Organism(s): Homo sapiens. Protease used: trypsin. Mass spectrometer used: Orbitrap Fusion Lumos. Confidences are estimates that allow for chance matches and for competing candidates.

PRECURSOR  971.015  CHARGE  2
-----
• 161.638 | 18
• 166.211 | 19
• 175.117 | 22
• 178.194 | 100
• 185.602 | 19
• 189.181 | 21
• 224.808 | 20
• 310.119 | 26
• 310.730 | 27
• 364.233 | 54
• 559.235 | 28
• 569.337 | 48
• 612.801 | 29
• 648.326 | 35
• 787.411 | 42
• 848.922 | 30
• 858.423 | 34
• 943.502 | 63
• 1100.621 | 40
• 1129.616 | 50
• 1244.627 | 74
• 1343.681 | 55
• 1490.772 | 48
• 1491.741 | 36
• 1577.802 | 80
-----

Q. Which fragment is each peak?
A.
- 175.117: y_1+
- 364.233: b_3+
- 569.337: y_5+
- 787.411: y_7+
- 848.922: y_16-H2O++
- 943.502: y_9+
- 1129.616: y_11+
- 1244.627: y_12+
- 1343.681: y_13+
- 1490.772: y_14+
- 1577.802: y_15+

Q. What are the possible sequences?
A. LLHSFVDSVGVMSPPLSR 99%

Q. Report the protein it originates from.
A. Sterol regulatory element-binding protein 2 (SREBF2, Q12772), residues 843 to 860.

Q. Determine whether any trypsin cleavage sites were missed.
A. Zero.

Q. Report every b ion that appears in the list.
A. b3.